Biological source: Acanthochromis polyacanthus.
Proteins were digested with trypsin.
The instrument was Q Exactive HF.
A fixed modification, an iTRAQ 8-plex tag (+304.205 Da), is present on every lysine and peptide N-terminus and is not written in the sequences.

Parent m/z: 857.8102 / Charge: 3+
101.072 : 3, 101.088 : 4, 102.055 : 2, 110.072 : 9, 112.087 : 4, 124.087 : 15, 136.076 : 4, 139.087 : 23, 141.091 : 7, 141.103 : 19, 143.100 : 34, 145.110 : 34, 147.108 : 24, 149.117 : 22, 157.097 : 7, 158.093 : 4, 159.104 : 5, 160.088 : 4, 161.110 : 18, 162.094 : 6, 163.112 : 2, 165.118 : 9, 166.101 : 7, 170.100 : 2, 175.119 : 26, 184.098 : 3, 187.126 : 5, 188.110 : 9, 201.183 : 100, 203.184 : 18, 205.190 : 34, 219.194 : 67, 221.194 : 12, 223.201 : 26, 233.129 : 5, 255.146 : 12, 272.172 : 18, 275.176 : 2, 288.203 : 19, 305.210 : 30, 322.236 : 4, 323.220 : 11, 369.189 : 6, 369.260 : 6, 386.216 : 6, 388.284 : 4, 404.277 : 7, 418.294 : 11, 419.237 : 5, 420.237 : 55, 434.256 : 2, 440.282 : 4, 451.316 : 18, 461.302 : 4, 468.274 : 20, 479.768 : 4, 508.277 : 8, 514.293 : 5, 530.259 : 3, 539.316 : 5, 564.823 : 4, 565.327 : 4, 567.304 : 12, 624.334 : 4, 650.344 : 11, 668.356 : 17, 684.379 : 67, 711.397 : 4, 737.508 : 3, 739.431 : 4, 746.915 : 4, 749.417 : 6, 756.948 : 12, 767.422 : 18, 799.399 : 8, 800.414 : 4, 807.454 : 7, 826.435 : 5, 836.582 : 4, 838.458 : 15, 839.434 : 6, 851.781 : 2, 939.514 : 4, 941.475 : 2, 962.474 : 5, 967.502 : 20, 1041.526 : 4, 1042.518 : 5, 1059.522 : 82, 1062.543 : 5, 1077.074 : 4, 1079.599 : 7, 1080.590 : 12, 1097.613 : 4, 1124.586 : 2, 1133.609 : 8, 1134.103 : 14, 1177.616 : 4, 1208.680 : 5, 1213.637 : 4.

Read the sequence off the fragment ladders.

A precursor at m/z 857.8102 with charge 3+ means a neutral mass of 2570.409 Da.

y series, C-terminal residue first, counted from water plus a proton (19.018):
y1 175.119: +156.101 = R
y2 272.172: +97.053 = P
y3 386.216: +114.044 = N
y(n) 684.379: +298.163 = an open gap
y(n) 799.399: +115.020 = D
y(n) 962.474: +163.075 = Y
y(n) 1059.522: +97.048 = P
From: last y ion; to: whole peptide (MH+); difference: 1511.89 = an open gap

Reading from the N-terminal end, the b series starts at a proton (1.007):
b1 420.237: +419.230 = D with the terminal +304.21
b2 567.304: +147.067 = F
b3 668.356: +101.052 = T
b4 767.422: +99.066 = V
b5 838.458: +71.036 = A
b6 967.502: +129.044 = E
b7 1080.590: +113.088 = L/I

The complement of y 1059.522 lies 432.31 from b 1080.590: K(+304.21)

The steps fix DFTVAELKPYD(298.163 Da)NPR, where a mass stands for residues that they leave open. L is written for L/I.

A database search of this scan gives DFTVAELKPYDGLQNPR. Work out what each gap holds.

GLQ weighs 298.164, for the gap of 298.163.
Calculated mass 2570.395 Da; observed 2570.409 Da.

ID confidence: 90%
Labelled peaks:
y1	175.119
y2	272.172
y3	386.216
y6	684.379
y7	799.399
y8	962.474
y9	1059.522
y9++	530.259
b1	420.237
b2	567.304
b3	668.356
b4	767.422
b5	838.458
b6	967.502
b7	1080.590
b8++	756.948
y1-NH3	158.093
y2-NH3	255.146
y3-NH3	369.189
b3-H2O	650.344
b4-H2O	749.417
a2	539.316
a4	739.431
a6	939.514
Imm-Q	101.072
Imm-E	102.055
Imm-R-NH3	112.087
Imm-Y	136.076
cleaved tag	305.210